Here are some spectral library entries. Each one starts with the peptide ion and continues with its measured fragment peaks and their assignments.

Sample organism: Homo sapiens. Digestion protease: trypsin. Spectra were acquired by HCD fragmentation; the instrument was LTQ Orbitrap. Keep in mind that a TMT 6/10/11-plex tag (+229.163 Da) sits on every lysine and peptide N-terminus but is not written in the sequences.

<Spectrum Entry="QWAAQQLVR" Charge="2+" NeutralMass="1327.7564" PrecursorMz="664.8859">
<mzs>110.071 112.087 115.087 116.071 120.081 136.076 158.093 173.150 175.119 175.156 185.093 186.153 188.160 199.108 200.104 227.103 229.168 230.170 247.198 248.181 257.162 274.188 308.177 311.136 313.244 330.234 343.695 345.198 355.162 358.229 365.239 376.276 387.271 393.234 447.314 459.239 464.271 491.304 544.308 548.362 595.311 606.333 615.347 643.389 677.405 686.382 701.420 714.426 785.464 786.455 814.440 831.469 877.519 935.524 942.500 971.546 1005.585 1099.600 1153.605 1154.632 1169.629 1170.634 1171.636 1174.645</mzs>
<intensities>221 37 35 57 55 39 51 51 281 63 28 59 112 42 39 59 26 1000 43 295 45 32 44 25 33 119 26 39 34 142 40 232 26 44 45 34 71 33 70 44 48 28 135 27 52 132 31 38 54 30 102 24 45 28 105 123 27 44 25 25 25 122 242 134</intensities>
<ion>"" "immonium R-NH3" "" "" "" "" "y1-NH3" "" "y1" "" "" "" "" "" "" "" "" "whole tag" "" "" "y2-NH3" "y2" "" "" "" "a1" "" "" "" "b1" "" "" "y3" "y7++" "" "" "" "" "b2" "" "" "" "b3" "y5" "" "b4" "" "y6" "y7" "" "b5" "" "" "" "b6" "y8" "" "" "" "" "" "" "" ""</ion>
</Spectrum>
Chance of being right: 0.99

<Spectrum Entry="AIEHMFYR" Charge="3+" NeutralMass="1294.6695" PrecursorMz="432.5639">
<mzs>110.071 112.087 115.087 116.071 120.081 136.076 158.093 166.087 171.267 175.119 175.156 188.160 193.108 206.092 212.103 221.104 230.171 247.153 248.181 249.124 250.680 251.122 267.108 269.107 273.212 279.117 283.144 299.680 301.208 308.193 315.260 317.698 321.156 327.716 331.217 335.714 338.182 340.701 343.255 344.253 358.716 369.246 376.276 377.178 386.297 387.200 414.292 466.297 468.225 483.325 485.251 515.340 527.376 528.380 543.335 580.340 616.293 655.436 656.439 657.440 681.387 706.371 709.378 753.348</mzs>
<intensities>1000 38 18 36 131 86 43 31 13 217 22 13 32 37 22 20 195 21 40 14 15 48 15 17 65 17 47 25 204 58 17 15 65 26 13 23 34 24 31 20 147 58 49 15 73 44 217 14 15 14 115 82 24 38 221 55 133 16 24 26 17 27 17 25</intensities>
<ion>"immonium H" "immonium R-NH3" "" "" "immonium F" "immonium Y" "y1-NH3" "" "" "y1" "" "" "" "" "" "" "whole tag" "" "" "" "" "internal MF-CO" "internal EH" "internal HM" "a1" "internal MF" "" "" "b1" "" "" "" "y2-NH3" "" "" "" "y2" "b4++" "" "" "" "" "" "y5++" "a2" "" "b2" "" "y3-NH3" "" "y3" "a3" "" "" "b3" "" "y4" "" "" "" "" "" "" "y5"</ion>
</Spectrum>
Chance of being right: 0.99

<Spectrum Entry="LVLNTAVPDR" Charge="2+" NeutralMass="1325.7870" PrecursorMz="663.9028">
<mzs>110.071 112.087 116.071 120.081 136.076 147.058 158.092 173.150 175.119 175.156 186.153 188.160 213.087 216.098 217.097 230.114 230.171 234.124 242.151 248.181 257.172 262.119 273.120 287.136 301.244 315.260 327.167 329.239 343.255 360.199 370.173 375.203 376.276 376.748 387.199 414.329 442.323 477.311 486.269 513.335 541.391 555.408 557.304 564.343 640.460 658.353 660.404 669.451 697.480 742.499 752.488 755.370 770.497 772.397 811.523 813.540 823.543 841.536 885.478 940.608 984.549 1097.634 1168.669 1169.672</mzs>
<intensities>223 86 74 195 66 39 91 42 928 44 42 91 88 70 54 67 1000 335 40 189 74 137 73 44 46 253 47 94 422 39 308 71 256 52 222 69 386 49 52 170 103 169 67 71 54 60 79 191 60 51 75 38 202 93 105 38 46 268 160 75 238 89 165 334</intensities>
<ion>"" "immonium R-NH3" "" "" "" "" "y1-NH3" "" "y1" "" "" "" "internal PD" "internal NT" "" "" "whole tag" "" "" "" "" "" "y2-NH3" "internal NTA" "" "a1" "" "" "b1" "" "y3-NH3" "" "" "" "y3" "a2" "b2" "" "y4" "" "" "b3" "y5" "" "" "y6" "" "b4" "" "a5" "b5-H2O" "y7-NH3" "b5" "y7" "" "a6" "" "b6" "y8" "b7" "y9" "" "" ""</ion>
</Spectrum>
Chance of being right: 0.99